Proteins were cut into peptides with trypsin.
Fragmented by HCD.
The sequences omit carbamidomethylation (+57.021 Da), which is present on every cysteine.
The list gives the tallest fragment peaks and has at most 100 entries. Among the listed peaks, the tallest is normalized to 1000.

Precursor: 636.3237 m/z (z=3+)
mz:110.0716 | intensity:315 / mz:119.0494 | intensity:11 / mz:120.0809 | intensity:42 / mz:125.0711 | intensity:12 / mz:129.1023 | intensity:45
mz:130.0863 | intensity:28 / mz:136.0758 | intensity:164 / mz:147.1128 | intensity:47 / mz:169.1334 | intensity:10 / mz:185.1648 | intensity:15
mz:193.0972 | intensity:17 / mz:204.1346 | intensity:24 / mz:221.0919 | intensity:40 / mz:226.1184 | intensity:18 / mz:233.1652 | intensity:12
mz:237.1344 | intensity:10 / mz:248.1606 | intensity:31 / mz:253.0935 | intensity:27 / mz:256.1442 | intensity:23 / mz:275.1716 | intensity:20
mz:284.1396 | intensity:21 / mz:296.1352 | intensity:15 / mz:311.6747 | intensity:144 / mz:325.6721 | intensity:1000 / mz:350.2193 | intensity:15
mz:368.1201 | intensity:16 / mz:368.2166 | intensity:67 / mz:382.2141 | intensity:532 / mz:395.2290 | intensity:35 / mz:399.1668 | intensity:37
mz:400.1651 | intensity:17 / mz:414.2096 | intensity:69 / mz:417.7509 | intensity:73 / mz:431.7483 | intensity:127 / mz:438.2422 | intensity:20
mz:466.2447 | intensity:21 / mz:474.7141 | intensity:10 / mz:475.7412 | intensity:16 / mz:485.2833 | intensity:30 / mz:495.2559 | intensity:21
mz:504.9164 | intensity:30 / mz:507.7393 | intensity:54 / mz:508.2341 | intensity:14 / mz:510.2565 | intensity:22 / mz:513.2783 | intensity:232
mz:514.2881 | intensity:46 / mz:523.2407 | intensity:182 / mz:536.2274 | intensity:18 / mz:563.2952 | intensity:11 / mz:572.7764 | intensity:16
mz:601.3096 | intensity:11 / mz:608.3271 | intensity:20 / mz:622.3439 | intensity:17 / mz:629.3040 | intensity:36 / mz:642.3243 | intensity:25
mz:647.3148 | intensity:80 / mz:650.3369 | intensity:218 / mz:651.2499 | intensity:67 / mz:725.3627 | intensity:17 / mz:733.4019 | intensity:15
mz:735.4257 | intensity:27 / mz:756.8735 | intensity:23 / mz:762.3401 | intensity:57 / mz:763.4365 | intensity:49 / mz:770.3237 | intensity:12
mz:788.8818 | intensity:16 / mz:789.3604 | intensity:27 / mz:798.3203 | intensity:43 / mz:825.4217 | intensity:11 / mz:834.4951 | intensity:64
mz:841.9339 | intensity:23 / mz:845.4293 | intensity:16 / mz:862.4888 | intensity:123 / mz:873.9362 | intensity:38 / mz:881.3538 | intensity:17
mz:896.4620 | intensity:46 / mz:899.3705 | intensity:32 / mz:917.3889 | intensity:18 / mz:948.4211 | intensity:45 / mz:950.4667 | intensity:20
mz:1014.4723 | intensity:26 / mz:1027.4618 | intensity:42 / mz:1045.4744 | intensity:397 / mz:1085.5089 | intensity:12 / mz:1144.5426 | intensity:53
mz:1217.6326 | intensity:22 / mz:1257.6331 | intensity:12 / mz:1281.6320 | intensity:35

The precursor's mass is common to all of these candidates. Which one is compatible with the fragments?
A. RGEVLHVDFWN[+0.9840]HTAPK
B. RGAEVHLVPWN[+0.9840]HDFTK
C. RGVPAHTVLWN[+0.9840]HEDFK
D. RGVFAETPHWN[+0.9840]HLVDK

Answer: B
The number of matched b and y ions is 1 for A, 21 for B, 1 for C and 1 for D.

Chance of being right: 99%
Fragment assignments:
ion	m/z
y1	147.1128
y2	248.1606
y3	395.2290
y4	510.2565
y5	647.3148
y6	762.3401
y7	948.4211
y7++	474.7141
y8	1045.4744
y8++	523.2407
y9	1144.5426
y9++	572.7764
y10	1257.6331
b4	414.2096
b5	513.2783
b6	650.3369
b6++	325.6721
b7++	382.2141
b8	862.4888
b8++	431.7483
b13++	756.8735
y1-H2O	129.1023
y1-NH3	130.0863
y5-H2O	629.3040
y8-H2O	1027.4618
a5	485.2833
a6	622.3439
a8	834.4951
internal VH	237.1344
internal N[+0.9840]H	253.0935
internal PW-CO	256.1442
internal PW	284.1396
internal VHL	350.2193
internal N[+0.9840]HD	368.1201
internal PWN[+0.9840]	399.1668
internal PWN[+0.9840]H	536.2274
internal PWN[+0.9840]HD	651.2499
internal PWN[+0.9840]HDF	798.3203
immonium H	110.0716
immonium F	120.0809